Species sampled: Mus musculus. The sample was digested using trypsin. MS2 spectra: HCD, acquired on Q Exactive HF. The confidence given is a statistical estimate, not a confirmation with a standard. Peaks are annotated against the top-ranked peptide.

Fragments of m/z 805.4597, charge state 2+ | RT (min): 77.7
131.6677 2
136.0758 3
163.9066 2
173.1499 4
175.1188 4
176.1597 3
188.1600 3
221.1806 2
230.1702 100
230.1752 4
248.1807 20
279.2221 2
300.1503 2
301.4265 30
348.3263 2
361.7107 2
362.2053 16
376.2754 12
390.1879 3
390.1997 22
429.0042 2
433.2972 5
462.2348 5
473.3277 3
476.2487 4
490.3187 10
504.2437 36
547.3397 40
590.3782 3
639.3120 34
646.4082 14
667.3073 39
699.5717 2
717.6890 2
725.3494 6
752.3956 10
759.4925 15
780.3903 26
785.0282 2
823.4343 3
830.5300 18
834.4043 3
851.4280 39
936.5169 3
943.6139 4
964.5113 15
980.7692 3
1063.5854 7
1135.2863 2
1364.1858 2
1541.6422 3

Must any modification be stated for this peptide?
Yes, a TMT 6/10/11-plex tag on the N-terminus, carbamidomethylation on C1 and a TMT 6/10/11-plex tag on K11.

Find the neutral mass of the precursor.
From (m/z − 1.00728) × 2 we get 1608.905 Da.

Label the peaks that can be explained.
- y1 +K(tmt), 376.2754
- y2 +G, 433.2972
- y3 +G, 490.3187
- y4 +G, 547.3397
- y5 +V, 646.4082
- y6 +L, 759.4925
- y7 +A, 830.5300
- y8 +L, 943.6139
- b1 +(tmt)-C(cam), 390.1997
- b2 +N, 504.2437
- b3 +Y, 667.3073
- b4 +L, 780.3903
- b5 +A, 851.4280
- b6 +L, 964.5113
- b7 +V, 1063.5854
- b5-17, 834.4043
- a1, 362.2053
- a2, 476.2487
- a3, 639.3120
- a4, 752.3956
- a5, 823.4343
- a6, 936.5169
- int(NYLA), 462.2348
- imm Y, 136.0758
- whole tag, 230.1702

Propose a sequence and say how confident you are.
- (tmt)-C(cam)NYLALVGGGK(tmt) - 0.99

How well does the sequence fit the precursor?
Calculated m/z: 805.4604; error: -0.9 ppm.

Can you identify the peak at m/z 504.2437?
The ion observed at m/z 504.2437 is b2. It represents the first 2 residues (CN), charge 1+.